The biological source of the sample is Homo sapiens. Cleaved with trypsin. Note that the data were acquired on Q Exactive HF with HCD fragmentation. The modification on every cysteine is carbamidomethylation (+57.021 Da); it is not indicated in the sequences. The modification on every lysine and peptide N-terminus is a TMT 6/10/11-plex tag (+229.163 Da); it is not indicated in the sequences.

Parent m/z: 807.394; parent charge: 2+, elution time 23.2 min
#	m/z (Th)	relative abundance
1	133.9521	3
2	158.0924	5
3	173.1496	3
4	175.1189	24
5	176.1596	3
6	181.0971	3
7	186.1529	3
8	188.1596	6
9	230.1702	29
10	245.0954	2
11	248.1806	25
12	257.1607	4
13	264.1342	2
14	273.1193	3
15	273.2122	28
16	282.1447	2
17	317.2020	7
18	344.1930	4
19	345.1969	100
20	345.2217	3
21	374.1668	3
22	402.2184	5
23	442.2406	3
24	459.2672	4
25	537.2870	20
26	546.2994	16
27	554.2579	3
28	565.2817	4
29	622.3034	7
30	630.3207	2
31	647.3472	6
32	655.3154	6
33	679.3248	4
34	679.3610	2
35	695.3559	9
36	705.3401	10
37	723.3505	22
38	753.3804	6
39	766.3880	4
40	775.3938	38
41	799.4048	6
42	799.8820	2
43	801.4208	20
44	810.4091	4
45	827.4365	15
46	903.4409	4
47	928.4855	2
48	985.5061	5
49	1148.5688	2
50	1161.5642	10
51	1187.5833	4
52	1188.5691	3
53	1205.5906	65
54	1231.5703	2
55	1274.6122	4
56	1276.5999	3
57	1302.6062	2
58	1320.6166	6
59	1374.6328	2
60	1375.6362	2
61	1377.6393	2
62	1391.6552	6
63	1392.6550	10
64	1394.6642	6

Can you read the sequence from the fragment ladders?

At charge 2+, a precursor m/z of 807.394 gives a neutral mass of 1612.773 Da.

The y-ion series, read from the C-terminus, with a start of 19.018 (water plus a proton):
y1 175.1189: +156.1011 = R
y3 345.2217: +170.1028 = possibly A + V, or G + L/I
y4 459.2672: +114.0455 = N
y5 546.2994: +87.0322 = S
y6 647.3472: +101.0478 = T
How far from the last y ion to MH+? 966.43 = residues left unassigned

b series, N-terminal end first, starting from the mass of a proton (1.007):
b1 345.1969: +344.1896 = possibly D, after taking off the terminal +229.16
b2 402.2184: +57.0215 = G
b3 565.2817: +163.0633 = Y
b4 622.3034: +57.0217 = G
b5 723.3505: +101.0471 = T

Between the cleavages of b 723.3505 and y 647.3472, by the precursor mass: 244.09 = possibly M(+15.99) + P

Together the steps give [gap 344.1896]GYGT[gap 244.09]TSN[gap 170.1028]R, with each open stretch written as its mass.

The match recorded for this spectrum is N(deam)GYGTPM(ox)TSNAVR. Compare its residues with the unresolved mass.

The gap of 344.1896 is (tmt)-N(deam), calculated 344.190.
The gap of 244.09 is PM(ox), calculated 244.088.
The gap of 170.1028 is AV, calculated 170.106.
Whole peptide: calculated 1612.772 Da, measured 1612.773.

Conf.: 95%
Labelled peaks: y1 at 175.1189, y3 at 345.2217, y4 at 459.2672, y5 at 546.2994, y6 at 647.3472, b1 at 345.1969, b2 at 402.2184, b3 at 565.2817, b4 at 622.3034, b5 at 723.3505, y1-NH3 at 158.0924, y2-NH3 at 257.1607, y4-NH3 at 442.2406, y6-NH3 at 630.3207, y8-CH4SO at 827.4365, y9-CH4SO at 928.4855, y10-CH4SO at 985.5061, y11-CH4SO at 1148.5688, y12-CH4SO at 1205.5906, b5-H2O at 705.3401, b7-CH4SO at 903.4409, b11-CH4SO at 1276.5999, a1 at 317.2020, a3 at 537.2870, a5 at 695.3559, p-CH4SO++ at 775.3938, int(SNA) at 273.1193, int(TSNA) at 374.1668, intact tag at 230.1702